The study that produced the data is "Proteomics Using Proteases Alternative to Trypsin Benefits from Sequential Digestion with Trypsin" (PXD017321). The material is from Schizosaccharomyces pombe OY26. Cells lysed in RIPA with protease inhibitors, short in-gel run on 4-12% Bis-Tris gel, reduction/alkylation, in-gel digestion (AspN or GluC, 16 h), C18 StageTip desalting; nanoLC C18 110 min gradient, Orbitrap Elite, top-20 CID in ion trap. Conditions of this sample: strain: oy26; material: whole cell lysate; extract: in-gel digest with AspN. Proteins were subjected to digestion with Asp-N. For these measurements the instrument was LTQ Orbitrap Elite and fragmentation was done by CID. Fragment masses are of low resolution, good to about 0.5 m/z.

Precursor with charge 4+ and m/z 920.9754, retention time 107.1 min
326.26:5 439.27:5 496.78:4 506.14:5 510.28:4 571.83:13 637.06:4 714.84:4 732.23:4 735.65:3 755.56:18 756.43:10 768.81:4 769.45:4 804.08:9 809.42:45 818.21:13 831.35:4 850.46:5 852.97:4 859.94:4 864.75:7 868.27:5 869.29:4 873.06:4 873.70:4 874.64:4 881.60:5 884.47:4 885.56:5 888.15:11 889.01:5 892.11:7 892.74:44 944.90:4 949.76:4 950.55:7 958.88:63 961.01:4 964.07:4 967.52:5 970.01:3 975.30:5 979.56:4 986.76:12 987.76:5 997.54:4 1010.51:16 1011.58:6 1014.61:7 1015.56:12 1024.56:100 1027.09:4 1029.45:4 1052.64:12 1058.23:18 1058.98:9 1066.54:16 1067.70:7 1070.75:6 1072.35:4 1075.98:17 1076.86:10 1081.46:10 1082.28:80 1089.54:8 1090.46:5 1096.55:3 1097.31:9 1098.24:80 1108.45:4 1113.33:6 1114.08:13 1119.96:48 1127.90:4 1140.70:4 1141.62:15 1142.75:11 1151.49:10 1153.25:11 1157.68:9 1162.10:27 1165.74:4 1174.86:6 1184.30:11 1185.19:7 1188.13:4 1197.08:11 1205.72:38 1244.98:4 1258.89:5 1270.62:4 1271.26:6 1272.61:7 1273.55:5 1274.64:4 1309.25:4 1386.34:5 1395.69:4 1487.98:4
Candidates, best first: {"DPLLAGRASEMMSQFMNGQPVRVVSSHPRLSGLL": "99%"}
PTMs: none | Formula: C158H262N48O47S3 | Theoretical neutral mass: 3679.8749 Da | Precursor mass error: -0.7 ppm | Share of listed intensity explained: 40% | Backbone bonds with an ion: 17 of 33 | Source protein: Probable acid phosphatase SPBC4.06 (SPBC4.06, Q9USS6) | Protein's organism: Schizosaccharomyces pombe | Residues the ladder does not order: D1-L3, G6-S9, Q14-F15, N17-P20, V21-V23, P28-L33
Identified fragments:
b3	326.26
b4	439.27
b5	510.28
y7	755.56
y7 M+1	756.43
y22(3+)	804.08
b15(2+)	818.21
b9	881.60
y8	892.74
y18(2+)	958.88
y9	979.56
b10	1010.51
b10 M+1	1011.58
y19-NH3(2+) or y19-H2O(2+)	1015.56
y19(2+)	1024.56
y29(3+)	1058.23
y10	1066.54
y10 M+1	1067.70
b20(2+)	1081.46
b11	1141.62
b11 M+1	1142.75
y21(2+)	1162.10
y11	1165.74
b33(3+)	1184.30
b23(2+)	1258.89
b12	1272.61
b12 M+1	1273.55